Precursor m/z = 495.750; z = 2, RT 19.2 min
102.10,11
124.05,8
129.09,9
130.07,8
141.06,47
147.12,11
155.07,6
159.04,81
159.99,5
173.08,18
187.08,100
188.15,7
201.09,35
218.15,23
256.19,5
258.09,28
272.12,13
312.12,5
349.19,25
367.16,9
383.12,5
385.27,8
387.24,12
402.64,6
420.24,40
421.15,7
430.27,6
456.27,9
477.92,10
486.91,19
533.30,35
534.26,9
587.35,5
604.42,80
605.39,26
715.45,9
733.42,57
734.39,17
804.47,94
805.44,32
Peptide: GEAEALAMAK
Conf.: almost certain
Chemical formula: C41H71N11O15S
Calculated monoisotopic mass: 989.4852 Da
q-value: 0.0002
Source protein: Band 7 protein (Ccel_1382, B8I1D8)
Residues: 369-378
Organism: Ruminiclostridium cellulolyticum
Neutral mass: 989.485 Da
Order not shown by the fragments: G1-E2
Annotated peaks:
102.10,11 [?]
124.05,8 [?]
129.09,9 [y1-H2O]
130.07,8 [?]
141.06,47 [?]
147.12,11 [y1]
155.07,6 [?]
159.04,81 [a2]
159.99,5 [?]
173.08,18 [?]
187.08,100 [b2]
188.15,7 [?]
201.09,35 [y2-NH3]
218.15,23 [y2]
256.19,5 [?]
258.09,28 [b3]
272.12,13 [?]
312.12,5 [?]
349.19,25 [y3]
367.16,9 [y7++]
383.12,5 [?]
385.27,8 [?]
387.24,12 [b4]
402.64,6 [y8++]
420.24,40 [y4]
421.15,7 [y4 isotope]
430.27,6 [a5]
456.27,9 [?]
477.92,10 [?]
486.91,19 [precursor-H2O++]
533.30,35 [y5]
534.26,9 [y5 isotope]
587.35,5 [y6-NH3]
604.42,80 [y6]
605.39,26 [y6 isotope]
715.45,9 [y7-H2O]
733.42,57 [y7]
734.39,17 [y7 isotope]
804.47,94 [y8]
805.44,32 [y8 isotope]

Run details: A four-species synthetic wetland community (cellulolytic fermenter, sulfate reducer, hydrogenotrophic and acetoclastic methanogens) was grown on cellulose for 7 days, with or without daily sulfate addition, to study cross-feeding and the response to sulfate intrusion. The sample: organism: Ruminiclostridium cellulolyticum + Desulfovibrio vulgaris + Methanospirillum hungatei + Methanosaeta concilii; strain: H10 + Hildenborough + JF-1 + GP6; material: cells (quad-culture cell pellet); medium: modified VM medium with 10 g/L cellulose. The peptides result from digestion with trypsin. How were the spectra acquired? On LTQ Orbitrap Elite, using HCD. Expect fragment mass errors of up to 0.5 m/z.